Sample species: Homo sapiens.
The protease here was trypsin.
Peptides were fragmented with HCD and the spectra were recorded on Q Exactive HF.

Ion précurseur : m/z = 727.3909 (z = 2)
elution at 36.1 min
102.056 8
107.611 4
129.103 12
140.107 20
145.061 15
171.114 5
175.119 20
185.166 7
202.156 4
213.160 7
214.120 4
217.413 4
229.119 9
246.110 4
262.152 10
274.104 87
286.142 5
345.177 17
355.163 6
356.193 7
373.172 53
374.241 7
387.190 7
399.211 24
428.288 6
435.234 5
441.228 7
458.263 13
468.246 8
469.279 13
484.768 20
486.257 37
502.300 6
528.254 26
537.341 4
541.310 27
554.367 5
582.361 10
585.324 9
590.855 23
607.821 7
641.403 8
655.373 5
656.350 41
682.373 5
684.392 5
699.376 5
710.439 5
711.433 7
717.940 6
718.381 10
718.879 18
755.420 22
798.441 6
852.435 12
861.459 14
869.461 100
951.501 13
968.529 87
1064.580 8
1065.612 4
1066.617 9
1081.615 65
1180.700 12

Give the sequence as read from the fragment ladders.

The 2+ precursor at m/z 727.3909 corresponds to a neutral mass of 1452.767 Da.

y ions, from the C-terminus, starting at water plus a proton (19.018):
y1 175.119: +156.101 = R
y2 262.152: +87.033 = S
y3 399.211: +137.059 = H
y4 528.254: +129.043 = E
y5 656.350: +128.096 = K
y6 755.420: +99.070 = V
y7 869.461: +114.041 = N
y8 968.529: +99.068 = V
y9 1081.615: +113.086 = L/I
Delta mass, final y ion to intact peptide (MH+): 372.16 = possibly W + W

The b series goes from the N-terminus, and its starting value is a proton (1.007):
b2 145.061: +144.054 = a gap that may be G + S (this step gives no order)
b3 274.104: +129.043 = E
b4 373.172: +99.068 = V
b5 486.257: +113.085 = L/I
b6 585.324: +99.067 = V
b7 699.376: +114.052 = N
b8 798.441: +99.065 = V

Result: (144.054 Da)EVLVNVKEHSR, incomplete where a mass is shown. Leu and Ile weigh the same, so both are written L.

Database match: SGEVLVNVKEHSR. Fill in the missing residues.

144.054 Da is SG, whose residues add up to 144.053.
Its calculated mass is 1452.768 Da, and the precursor gives 1452.767.

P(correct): 99%
Explained peaks:
* 102.056 = imm. E
* 145.061 = b2
* 175.119 = y1
* 185.166 = internal-VL-CO
* 213.160 = internal-VL
* 214.120 = internal-VN
* 229.119 = internal-EV
* 246.110 = a3
* 262.152 = y2
* 274.104 = b3
* 286.142 = internal-GEV
* 345.177 = a4
* 355.163 = b4-H2O
* 373.172 = b4
* 399.211 = y3
* 435.234 = y7²⁺
* 458.263 = a5
* 468.246 = b5-H2O
* 484.768 = y8²⁺
* 486.257 = b5
* 528.254 = y4
* 541.310 = y9²⁺
* 585.324 = b6
* 655.373 = y11²⁺
* 656.350 = y5
* 699.376 = b7
* 718.381 = precursor-H2O²⁺
* 718.879 = precursor-NH3²⁺
* 755.420 = y6
* 798.441 = b8
* 852.435 = y7-NH3
* 869.461 = y7
* 951.501 = y8-NH3
* 968.529 = y8
* 1064.580 = y9-NH3
* 1081.615 = y9